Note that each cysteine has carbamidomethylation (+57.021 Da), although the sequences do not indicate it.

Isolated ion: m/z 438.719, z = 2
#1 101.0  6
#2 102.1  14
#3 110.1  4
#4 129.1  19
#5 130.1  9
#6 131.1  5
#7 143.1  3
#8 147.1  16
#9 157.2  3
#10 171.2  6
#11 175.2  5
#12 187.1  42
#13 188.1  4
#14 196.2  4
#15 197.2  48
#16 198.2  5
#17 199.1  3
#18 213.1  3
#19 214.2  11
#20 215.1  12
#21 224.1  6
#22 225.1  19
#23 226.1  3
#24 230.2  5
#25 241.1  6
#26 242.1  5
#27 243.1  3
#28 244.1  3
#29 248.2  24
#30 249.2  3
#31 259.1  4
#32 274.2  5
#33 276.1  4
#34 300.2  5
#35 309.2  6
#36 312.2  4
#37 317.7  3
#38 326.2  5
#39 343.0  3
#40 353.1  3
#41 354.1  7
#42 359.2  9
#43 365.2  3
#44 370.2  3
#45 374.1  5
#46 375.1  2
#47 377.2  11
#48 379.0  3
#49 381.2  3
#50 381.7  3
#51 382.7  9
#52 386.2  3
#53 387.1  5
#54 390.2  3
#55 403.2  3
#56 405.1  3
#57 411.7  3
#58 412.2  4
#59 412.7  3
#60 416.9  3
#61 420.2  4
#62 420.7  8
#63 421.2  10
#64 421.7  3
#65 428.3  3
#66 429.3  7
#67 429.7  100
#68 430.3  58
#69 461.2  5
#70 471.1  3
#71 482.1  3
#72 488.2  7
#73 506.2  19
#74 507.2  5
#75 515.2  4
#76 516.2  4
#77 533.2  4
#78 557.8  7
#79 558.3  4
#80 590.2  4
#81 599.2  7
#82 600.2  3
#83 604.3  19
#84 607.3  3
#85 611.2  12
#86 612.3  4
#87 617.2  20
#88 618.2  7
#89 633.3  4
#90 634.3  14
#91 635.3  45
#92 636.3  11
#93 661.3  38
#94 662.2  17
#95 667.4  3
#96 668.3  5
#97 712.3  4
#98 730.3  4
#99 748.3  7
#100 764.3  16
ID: QLEEETK
Assignment confidence: 0.99
PTMs: none
Molecular formula: C36H61N9O16
Monoisotopic mass: 875.4236 Da
Intensity explained: 39%
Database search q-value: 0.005
Order not fixed by the main ion series: Q1-L2
Interpreted peaks:
mz,ion
429.7,precursor-18^2
635.3,y5
248.2,y2
617.2,y5-18
506.2,y4
225.1,b2-17
129.1,y1-18
147.1,y1
611.2,b5-18
214.2,a2
636.3,y5 isotope
377.2,y3
359.2,y3-18
488.2,y4-18
354.1,b3-17
101.0,a1
224.1,b2-18
230.2,y2-18
507.2,y4 isotope
712.3,b6-18
353.1,b3-18

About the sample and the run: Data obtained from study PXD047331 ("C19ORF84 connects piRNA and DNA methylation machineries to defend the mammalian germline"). Organism of origin: Mus musculus. Digestion of the proteins employed trypsin. These are HCD spectra acquired on Orbitrap Fusion Lumos. Fragments were measured at unit resolution, so match them within 0.5 m/z.